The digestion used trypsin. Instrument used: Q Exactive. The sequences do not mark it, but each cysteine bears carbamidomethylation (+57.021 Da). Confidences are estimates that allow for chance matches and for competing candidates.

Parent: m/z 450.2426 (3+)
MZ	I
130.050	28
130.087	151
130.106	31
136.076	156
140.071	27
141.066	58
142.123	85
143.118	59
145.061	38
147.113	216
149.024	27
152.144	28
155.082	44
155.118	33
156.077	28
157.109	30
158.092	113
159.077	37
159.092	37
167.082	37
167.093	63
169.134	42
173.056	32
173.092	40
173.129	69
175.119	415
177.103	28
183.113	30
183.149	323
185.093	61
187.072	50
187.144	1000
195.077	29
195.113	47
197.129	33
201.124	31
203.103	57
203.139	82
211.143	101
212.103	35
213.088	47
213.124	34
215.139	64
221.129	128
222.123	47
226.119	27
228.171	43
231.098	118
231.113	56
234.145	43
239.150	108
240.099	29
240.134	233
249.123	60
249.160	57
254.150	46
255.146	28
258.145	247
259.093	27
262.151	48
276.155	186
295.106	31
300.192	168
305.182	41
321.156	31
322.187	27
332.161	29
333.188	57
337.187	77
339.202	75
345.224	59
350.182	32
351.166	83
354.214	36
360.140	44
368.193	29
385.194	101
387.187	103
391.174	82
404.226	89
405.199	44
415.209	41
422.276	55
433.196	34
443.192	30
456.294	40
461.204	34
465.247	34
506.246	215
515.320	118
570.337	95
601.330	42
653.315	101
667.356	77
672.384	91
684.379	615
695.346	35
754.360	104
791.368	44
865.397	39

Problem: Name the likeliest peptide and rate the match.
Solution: QKPIQTFTEEK
How sure: confident

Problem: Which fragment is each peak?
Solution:
130.09: y1-NH3
147.11: y1
203.10: y3++
239.15: b2-H2O
240.13: b2-NH3
258.15: y2-H2O
276.16: y2
337.19: b3-NH3
339.20: int(PIQ)
354.21: b3
360.14: int(TEE)
387.19: y3-H2O
405.20: y3
433.20: y7-NH3++
506.25: y4
653.32: y5
754.36: y6
865.40: y7-NH3